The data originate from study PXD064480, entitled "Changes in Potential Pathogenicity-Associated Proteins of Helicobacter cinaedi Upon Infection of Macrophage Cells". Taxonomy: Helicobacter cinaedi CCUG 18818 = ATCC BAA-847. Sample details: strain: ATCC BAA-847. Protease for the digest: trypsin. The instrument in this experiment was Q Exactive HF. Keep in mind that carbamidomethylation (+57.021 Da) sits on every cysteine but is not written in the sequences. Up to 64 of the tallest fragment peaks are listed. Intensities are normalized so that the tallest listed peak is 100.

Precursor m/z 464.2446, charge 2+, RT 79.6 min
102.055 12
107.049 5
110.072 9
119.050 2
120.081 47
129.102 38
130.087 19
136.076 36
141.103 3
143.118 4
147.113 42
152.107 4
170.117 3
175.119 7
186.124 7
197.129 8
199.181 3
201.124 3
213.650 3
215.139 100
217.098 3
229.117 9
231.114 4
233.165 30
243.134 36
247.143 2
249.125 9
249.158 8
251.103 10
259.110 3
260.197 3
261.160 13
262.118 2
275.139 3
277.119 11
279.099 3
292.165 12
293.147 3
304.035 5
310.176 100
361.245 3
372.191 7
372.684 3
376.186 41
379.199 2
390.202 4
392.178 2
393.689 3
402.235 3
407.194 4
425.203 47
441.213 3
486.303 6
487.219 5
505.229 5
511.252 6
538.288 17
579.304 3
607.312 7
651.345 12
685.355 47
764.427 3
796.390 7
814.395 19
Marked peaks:
y1+ +K 147.113
y2+ +Y 310.176
y3+ +D 425.203
y4+ +I 538.288
y5+ +F 685.355
y6+ +E 814.395
b2+ +LE 243.134
b3+ +F 390.202
y1-H2O+ 129.102
y1-NH3+ 130.087
y2-H2O+ 292.165
y2-NH3+ 293.147
y3-H2O+ 407.194
y6-H2O+ 796.390
b3-H2O+ 372.191
a2+ 215.139
int ID-CO 201.124
int ID 229.117
int FI-CO 233.165
int EF-CO 249.125
int DY-CO 251.103
int EF-H2O 259.110
int FI 261.160
int EF 277.119
int DY 279.099
int FID 376.186
int EFID 505.229
imm E 102.055
imm F 120.081
imm Y 136.076
Top candidate: LEFIDYK (prob. 99%)
PTMs: none; Chemical formula: C45H66N8O13; Calculated mass: 926.4749 Da; Bond coverage: 6 of 6; Taxon: Helicobacter cinaedi